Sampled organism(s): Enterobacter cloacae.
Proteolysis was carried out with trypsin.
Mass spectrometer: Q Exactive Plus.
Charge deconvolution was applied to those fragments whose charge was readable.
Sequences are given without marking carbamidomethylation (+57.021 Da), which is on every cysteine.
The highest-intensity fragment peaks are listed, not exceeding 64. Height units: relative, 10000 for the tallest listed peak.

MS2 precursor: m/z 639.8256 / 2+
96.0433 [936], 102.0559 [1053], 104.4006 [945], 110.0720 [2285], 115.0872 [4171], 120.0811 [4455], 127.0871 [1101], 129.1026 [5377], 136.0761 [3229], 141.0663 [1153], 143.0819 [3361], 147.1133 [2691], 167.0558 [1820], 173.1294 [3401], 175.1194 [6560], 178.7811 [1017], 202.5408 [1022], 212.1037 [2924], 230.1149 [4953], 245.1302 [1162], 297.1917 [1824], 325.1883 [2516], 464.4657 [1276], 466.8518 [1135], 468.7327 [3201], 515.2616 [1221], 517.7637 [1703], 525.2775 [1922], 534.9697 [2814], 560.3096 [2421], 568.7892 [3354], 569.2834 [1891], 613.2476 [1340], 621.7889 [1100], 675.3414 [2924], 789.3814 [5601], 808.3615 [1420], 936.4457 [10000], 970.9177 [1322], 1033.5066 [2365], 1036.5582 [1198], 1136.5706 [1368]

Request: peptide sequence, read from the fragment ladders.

The neutral mass calculated from the precursor m/z 639.8256 and charge 2+ is 1277.637 Da.

The y series goes from the C-terminus, and its starting value is water plus a proton (19.018):
y1 147.1133: +128.0955 = K
y? 560.3096: +413.1963 = an unread stretch
y? 675.3414: +115.0318 = D
y? 789.3814: +114.0400 = N
y? 936.4457: +147.0643 = F
y? 1136.5706: +200.1249 = a gap, perhaps L/I + S, or T + V
Intact peptide (MH+) less the final y ion: 142.07 = possibly A + A

b ladder from the N-terminus, baseline proton = 1.007:
b2 143.0819: +142.0746 = possibly A + A
b3 230.1149: +87.0330 = S

The complement of y 936.4457 lies 113.09 from b 230.1149: L/I

Putting the steps together: [gap 142.0746]SLFND[gap 413.1963]K. This is not a full sequence. L = Leu or Ile.

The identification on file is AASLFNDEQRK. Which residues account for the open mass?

- AA: calculated 142.074, observed 142.0746
- EQR: calculated 413.202, observed 413.1963
The whole peptide comes to 1277.636 Da, against 1277.637 measured.

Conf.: firm, 99%
Peaks accounted for: E immonium 102.0559, a2 115.0872, F immonium 120.0811, y1-H2O 129.1026, b2 143.0819, y1 147.1133, b3-H2O 212.1037, b3 230.1149, b4-H2O 325.1883, y7++ 468.7327, y8++ 525.2775, y4 560.3096, y9++ 568.7892, y5 675.3414, y6 789.3814, y7 936.4457, y9 1136.5706